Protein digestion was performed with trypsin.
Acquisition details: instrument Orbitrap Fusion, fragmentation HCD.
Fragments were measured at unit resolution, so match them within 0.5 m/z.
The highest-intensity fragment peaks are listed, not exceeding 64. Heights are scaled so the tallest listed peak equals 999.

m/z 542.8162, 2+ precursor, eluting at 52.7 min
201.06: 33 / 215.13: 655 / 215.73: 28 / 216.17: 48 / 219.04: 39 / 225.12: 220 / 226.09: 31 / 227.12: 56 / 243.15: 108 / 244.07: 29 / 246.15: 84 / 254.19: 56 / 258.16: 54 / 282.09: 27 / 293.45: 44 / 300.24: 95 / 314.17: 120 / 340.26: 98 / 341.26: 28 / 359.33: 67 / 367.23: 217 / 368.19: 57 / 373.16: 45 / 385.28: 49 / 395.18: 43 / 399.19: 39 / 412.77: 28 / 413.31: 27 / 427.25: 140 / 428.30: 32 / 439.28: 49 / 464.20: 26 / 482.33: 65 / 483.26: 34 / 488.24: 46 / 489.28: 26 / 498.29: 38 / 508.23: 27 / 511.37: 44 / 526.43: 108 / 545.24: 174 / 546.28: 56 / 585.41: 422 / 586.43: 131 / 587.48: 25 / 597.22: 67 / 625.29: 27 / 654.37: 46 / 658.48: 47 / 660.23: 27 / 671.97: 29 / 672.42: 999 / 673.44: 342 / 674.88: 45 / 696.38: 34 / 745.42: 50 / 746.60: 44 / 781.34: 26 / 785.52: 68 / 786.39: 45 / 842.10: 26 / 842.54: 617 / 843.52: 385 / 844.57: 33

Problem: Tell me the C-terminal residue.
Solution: K = lysine.

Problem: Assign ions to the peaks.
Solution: 215.13 = a2+; 225.12 = b2-H2O+; 243.15 = b2+; 246.15 = y2+; 282.09 = b3-H2O+; 300.24 = b3+; 359.33 = y3+; 385.28 = a4+; 395.18 = b4-H2O+; 413.31 = b4+; 482.33 = b5-H2O+; 585.41 = y5+; 586.43 = y5+ 13C; 654.37 = y6-H2O+; 672.42 = y6+; 673.44 = y6+ 13C; 785.52 = y7+; 842.54 = y8+; 843.52 = y8+ 13C

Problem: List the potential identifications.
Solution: ELGISPEIVK
Confidence in the match: firm, 99%

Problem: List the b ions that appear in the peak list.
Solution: b2, b3 and b4.

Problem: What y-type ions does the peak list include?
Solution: y2, y3, y5, y6, y7 and y8.

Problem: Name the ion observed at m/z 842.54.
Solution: Peak m/z 842.54 -> y8+: the last 8 residues (GISPEIVK), charge 1+.

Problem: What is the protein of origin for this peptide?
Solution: DEAD-box ATP-dependent RNA helicase 53, mitochondrial (RH53, Q9LUW5), residues 108 to 117 (shared; other genes: 1).